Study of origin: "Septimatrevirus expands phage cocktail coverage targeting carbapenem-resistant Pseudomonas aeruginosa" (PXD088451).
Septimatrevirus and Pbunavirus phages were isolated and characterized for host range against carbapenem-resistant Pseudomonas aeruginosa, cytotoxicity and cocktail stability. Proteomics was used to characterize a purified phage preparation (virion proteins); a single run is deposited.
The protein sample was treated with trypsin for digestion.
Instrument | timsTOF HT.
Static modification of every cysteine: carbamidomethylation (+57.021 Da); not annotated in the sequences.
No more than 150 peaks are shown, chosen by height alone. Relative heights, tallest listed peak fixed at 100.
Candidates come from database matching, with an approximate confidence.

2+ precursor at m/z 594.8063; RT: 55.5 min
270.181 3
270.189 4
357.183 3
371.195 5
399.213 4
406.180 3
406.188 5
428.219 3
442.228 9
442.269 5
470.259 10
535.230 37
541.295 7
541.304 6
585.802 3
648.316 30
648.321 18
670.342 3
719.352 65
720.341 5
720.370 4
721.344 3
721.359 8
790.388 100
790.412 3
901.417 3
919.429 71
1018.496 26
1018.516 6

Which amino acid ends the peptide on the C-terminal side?
Arginine [R].

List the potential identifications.
1. GIVEAAIEACR [secure, 99%]

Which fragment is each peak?
270.181	b3
371.195	internal-VEAA
406.188	y3
442.269	a5
470.259	b5
535.230	y4
541.295	b6
585.802	prec-18^2
648.316	y5
719.352	y6
790.388	y7
901.417	y8-18
919.429	y8
1018.496	y9